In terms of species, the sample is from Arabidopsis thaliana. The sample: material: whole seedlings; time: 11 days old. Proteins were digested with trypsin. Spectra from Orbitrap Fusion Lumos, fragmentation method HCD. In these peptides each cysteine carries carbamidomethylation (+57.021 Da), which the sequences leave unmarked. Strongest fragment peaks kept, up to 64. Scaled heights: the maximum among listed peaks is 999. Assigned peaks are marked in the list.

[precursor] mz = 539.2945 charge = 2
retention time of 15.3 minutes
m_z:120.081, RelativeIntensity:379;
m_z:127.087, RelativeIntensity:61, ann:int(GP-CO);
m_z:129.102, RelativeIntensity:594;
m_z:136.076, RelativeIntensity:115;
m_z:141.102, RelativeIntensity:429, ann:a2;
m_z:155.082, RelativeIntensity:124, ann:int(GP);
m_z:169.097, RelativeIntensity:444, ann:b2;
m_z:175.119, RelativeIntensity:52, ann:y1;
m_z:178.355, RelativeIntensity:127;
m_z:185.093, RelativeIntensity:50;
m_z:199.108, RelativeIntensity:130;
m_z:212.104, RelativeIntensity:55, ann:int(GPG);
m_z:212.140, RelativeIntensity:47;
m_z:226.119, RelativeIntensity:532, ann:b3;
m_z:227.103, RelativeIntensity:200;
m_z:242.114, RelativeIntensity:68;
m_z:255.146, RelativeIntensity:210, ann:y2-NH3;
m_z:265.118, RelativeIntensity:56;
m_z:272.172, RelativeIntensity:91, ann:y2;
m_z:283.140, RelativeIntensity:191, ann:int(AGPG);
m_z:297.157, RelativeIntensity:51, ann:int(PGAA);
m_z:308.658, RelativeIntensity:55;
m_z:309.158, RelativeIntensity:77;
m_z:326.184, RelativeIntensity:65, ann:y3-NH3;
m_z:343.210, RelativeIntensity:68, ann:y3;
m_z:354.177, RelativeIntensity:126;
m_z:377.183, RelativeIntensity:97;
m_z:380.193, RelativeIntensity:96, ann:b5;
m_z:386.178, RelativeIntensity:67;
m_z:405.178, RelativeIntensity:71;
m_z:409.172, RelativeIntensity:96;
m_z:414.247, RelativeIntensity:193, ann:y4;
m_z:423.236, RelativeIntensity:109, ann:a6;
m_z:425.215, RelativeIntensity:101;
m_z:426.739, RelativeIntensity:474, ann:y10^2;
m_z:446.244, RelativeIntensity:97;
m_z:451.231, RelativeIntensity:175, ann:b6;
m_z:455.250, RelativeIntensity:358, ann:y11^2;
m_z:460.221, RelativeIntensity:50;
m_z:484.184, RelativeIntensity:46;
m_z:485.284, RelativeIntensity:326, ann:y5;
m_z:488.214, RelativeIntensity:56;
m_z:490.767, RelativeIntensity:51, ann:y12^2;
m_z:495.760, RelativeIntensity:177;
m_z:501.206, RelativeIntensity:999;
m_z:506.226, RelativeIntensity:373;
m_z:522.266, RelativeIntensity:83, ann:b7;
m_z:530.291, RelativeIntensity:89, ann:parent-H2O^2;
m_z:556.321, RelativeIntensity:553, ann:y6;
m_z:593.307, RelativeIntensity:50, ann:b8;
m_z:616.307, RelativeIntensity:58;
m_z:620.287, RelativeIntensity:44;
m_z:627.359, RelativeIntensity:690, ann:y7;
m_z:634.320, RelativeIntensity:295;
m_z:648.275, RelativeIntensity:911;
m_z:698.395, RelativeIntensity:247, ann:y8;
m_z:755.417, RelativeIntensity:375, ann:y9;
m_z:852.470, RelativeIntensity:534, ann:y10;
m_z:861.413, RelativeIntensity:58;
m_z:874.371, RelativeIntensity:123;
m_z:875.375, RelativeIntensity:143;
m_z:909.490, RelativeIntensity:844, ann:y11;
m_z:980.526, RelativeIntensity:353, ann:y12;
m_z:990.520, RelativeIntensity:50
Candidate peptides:
* PAGPGAAAAAAPR | secure
Molecular formula: C46H76N16O14
Explained intensity: 57%
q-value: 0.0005
Protein: Small ribosomal subunit protein eS26z (RPS26B, Q8LPJ7)
Species: Arabidopsis thaliana
Precursor neutral mass: 1076.574 Da
Order taken from the database: none